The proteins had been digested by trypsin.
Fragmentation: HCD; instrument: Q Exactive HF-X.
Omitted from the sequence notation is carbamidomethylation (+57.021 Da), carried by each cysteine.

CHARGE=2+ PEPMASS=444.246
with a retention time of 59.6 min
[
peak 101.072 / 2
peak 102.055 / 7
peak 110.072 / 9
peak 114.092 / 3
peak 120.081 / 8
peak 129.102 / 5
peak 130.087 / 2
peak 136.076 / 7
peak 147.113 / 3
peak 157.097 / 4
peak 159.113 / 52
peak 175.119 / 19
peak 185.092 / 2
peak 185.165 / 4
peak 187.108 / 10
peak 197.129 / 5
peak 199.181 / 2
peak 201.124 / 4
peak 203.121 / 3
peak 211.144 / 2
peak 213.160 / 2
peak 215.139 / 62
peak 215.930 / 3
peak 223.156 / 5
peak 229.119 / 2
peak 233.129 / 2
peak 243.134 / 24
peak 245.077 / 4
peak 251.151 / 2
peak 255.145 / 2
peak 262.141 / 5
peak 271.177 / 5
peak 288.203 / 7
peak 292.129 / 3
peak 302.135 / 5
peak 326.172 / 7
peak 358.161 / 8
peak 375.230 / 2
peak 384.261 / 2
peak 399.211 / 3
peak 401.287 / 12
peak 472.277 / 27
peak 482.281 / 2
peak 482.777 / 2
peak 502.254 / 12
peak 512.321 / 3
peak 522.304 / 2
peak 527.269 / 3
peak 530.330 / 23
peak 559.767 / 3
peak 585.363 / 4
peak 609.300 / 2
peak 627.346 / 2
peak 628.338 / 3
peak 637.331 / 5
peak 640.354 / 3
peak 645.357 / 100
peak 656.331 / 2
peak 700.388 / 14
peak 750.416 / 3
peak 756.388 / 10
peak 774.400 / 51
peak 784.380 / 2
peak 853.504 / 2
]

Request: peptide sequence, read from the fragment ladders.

The precursor at m/z 444.246, charge 2+, has a neutral mass of 886.477 Da.

y series, C-terminal end first, starting from the mass of water plus a proton (19.018):
y1 175.119: +156.101 = R
y2 288.203: +113.084 = L/I
y3 401.287: +113.084 = L/I
y4 530.330: +129.043 = E
y5 645.357: +115.027 = D
y6 774.400: +129.043 = E
Remaining mass between the last y ion and MH+: 113.08 = L/I

b ladder, starting at 1.007 for a proton, read from the N-terminus:
b2 243.134: +242.127 = tentatively E + L/I, or K + N, order unknown
b3 358.161: +115.027 = D

The match is LEDELLR (calculated mass 886.476 Da). These steps cannot tell L from I.

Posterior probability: 0.98
Matched peaks: 102.055 [Imm-E], 175.119 [y1+], 215.139 [a2+], 243.134 [b2+], 245.077 [int ED], 271.177 [y2-NH3+], 288.203 [y2+], 358.161 [b3+], 384.261 [y3-NH3+], 401.287 [y3+], 512.321 [y4-H2O+], 530.330 [y4+], 627.346 [y5-H2O+], 645.357 [y5+], 756.388 [y6-H2O+], 774.400 [y6+]